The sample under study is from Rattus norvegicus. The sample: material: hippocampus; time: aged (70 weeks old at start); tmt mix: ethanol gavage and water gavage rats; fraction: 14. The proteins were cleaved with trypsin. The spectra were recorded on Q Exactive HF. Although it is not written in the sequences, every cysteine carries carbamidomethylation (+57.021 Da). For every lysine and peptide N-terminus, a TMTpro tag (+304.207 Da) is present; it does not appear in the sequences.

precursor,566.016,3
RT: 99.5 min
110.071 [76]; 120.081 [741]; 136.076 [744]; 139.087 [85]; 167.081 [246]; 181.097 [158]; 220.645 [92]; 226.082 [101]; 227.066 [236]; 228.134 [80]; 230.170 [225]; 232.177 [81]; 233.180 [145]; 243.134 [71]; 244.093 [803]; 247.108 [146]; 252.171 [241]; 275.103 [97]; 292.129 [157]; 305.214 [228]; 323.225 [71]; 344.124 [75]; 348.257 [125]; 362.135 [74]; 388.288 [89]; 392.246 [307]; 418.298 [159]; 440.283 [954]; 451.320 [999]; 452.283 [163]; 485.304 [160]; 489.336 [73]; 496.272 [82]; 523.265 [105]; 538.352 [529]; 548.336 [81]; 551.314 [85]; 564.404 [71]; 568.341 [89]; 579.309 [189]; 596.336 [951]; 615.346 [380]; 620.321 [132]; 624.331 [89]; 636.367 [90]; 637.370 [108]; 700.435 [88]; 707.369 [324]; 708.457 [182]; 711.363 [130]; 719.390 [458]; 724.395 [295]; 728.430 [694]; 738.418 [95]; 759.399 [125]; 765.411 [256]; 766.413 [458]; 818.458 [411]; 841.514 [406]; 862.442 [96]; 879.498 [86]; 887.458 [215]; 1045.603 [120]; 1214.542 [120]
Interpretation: FYLLFGISK - 99%
Mods: only the fixed ones; Intensity explained: 34%; Species: Rattus norvegicus; Neutral mass: 1695.026 Da
Peaks accounted for: imm F (120.08) | imm Y (136.08) | intact tag (305.21) | y1 (451.32) | b1 (452.28) | y2 (538.35) | b2 (615.35) | a3 (700.44) | y4 (708.46) | b3 (728.43) | b4 (841.51) | b6 (1045.60)